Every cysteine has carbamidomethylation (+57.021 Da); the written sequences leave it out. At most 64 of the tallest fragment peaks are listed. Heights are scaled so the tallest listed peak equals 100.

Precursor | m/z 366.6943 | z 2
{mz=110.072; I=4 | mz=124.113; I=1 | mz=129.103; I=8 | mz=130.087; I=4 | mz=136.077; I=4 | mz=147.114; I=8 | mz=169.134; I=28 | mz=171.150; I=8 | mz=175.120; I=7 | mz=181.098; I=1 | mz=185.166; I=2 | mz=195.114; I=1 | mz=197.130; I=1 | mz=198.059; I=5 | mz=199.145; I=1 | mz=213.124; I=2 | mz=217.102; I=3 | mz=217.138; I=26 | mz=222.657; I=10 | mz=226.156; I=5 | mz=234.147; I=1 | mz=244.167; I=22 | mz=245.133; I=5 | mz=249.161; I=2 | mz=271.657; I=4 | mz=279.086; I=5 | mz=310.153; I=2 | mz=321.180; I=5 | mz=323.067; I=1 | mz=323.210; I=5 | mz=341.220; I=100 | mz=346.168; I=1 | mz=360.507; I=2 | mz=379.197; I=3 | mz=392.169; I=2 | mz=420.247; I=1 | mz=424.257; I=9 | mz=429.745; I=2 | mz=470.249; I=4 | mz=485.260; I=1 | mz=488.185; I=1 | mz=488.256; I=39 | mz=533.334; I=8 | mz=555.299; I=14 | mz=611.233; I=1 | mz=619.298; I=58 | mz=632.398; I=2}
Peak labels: y1-H2O at 129.103, y1-NH3 at 130.087, y1 at 147.114, internal-PP at 195.114, a2 at 217.138, y2-H2O at 226.156, y2 at 244.167, b2 at 245.133, internal-MM[Oxidation] at 279.086, y5 2+ at 310.153, y3-H2O at 323.210, y3 at 341.220, b3 at 392.169, y4-CH4SO at 424.257, y4-H2O at 470.249, y4 at 488.256, y5-CH4SO at 555.299, y5 at 619.298
ID: IMM[Oxidation]PPK, probability 0.99
Monoisotopic mass: 731.3710 Da | Error: +4.1 ppm | Matched intensity: 73% | Taxon: Homo sapiens | Measured neutral mass: 731.374 Da | Order taken from the database: none

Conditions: Organism: Homo sapiens. Enzyme: trypsin. Fragmentation technique: HCD.